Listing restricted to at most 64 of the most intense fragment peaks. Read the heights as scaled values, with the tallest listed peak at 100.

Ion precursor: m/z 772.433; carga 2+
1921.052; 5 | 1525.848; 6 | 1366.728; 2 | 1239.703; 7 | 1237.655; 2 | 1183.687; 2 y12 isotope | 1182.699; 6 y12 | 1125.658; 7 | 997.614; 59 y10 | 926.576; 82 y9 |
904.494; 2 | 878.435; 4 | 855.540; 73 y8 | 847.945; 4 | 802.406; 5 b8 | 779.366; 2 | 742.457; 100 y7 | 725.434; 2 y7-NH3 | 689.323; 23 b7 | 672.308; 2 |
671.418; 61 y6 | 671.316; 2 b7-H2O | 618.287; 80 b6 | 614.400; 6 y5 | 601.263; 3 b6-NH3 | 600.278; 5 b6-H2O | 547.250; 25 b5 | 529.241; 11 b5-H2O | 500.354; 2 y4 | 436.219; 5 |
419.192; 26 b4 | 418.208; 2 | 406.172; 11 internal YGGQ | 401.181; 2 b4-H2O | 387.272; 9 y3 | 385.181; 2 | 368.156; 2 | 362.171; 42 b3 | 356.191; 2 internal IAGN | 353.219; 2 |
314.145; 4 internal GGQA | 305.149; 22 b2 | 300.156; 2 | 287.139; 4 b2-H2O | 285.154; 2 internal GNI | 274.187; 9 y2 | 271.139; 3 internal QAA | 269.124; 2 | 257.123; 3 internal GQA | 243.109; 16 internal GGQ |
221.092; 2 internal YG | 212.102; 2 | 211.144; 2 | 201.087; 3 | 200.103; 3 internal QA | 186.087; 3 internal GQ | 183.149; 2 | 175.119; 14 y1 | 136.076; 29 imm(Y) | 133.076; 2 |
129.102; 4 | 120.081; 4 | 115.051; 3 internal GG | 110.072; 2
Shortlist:
- (fo)-IYGGQAAIAGNIIVR (confidence 85%)
- other (confidence 15%)
Molecular formula: C69H114N20O20
Monoisotopic mass: 1542.8518 Da
Share of listed intensity explained: 90%
Organism: Flavobacterium johnsoniae
Neutral mass: 1542.851 Da
Stretches of unproven order: I1-Y2

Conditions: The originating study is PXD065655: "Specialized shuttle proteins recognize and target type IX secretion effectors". The sample is from Flavobacterium johnsoniae. Experimental condition: strain: CJ1827 (streptomycin-resistant derivative of ATCC 17061); material: cell lysate; medium: Casitone Yeast Extract (CYE); extract: anti-GFP co-immunoprecipitation after DSSO cross-linking. Enzyme used for proteolysis: trypsin. Source instrument: Q Exactive Plus. Fragment peaks have been charge-reduced to 1+ wherever their charge could be determined.